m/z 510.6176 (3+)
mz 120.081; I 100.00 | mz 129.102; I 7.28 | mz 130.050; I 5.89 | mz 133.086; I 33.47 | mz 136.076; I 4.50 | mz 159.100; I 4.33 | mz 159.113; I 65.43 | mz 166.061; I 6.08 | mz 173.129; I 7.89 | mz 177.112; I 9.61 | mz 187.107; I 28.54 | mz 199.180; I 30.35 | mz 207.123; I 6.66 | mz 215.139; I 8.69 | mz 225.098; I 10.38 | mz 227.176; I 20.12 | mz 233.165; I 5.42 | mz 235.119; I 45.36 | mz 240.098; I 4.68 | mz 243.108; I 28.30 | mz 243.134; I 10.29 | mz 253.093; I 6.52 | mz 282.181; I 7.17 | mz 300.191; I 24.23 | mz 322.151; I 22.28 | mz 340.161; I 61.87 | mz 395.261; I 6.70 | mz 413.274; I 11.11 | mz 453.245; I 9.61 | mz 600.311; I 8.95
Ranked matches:
#1 SVLLLEQFFLPHS	almost certain
Formula: C74H112N16O19
Precursor error: +1.3 ppm
Intensity explained: 84%
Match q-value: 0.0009
Organism: Mus musculus
Annotation: imm(F) (120.081), a2 (159.113), y3 (340.161), internal PH (235.119), internal LL-CO (199.180), b2 (187.107), y2 (243.108), b3 (300.191), y3-H2O (322.151), internal LL (227.176), b4 (413.274), y2-H2O (225.098), internal LE (243.134), y4 (453.245), y5 (600.311), internal LE-CO (215.139), b3-H2O (282.181), b4-H2O (395.261), internal PH-CO (207.123)

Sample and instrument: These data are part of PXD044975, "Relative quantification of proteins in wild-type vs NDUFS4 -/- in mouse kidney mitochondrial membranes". The origin of the sample is Mus musculus. Kidney mitochondrial membranes (20 µg) digested with trypsin in 0.5% deoxycholate for 48 h; deoxycholate removed by ethyl acetate extraction; nano C18 reverse-phase LC, 84 min gradient; Q Exactive Plus, HCD top-10 DDA, label-free. Sample details: material: kidney mitochondrial membranes; genotype: wild type; health: healthy; time: age 4-5 weeks. For digestion, trypsin was used. Spectra were acquired by HCD fragmentation.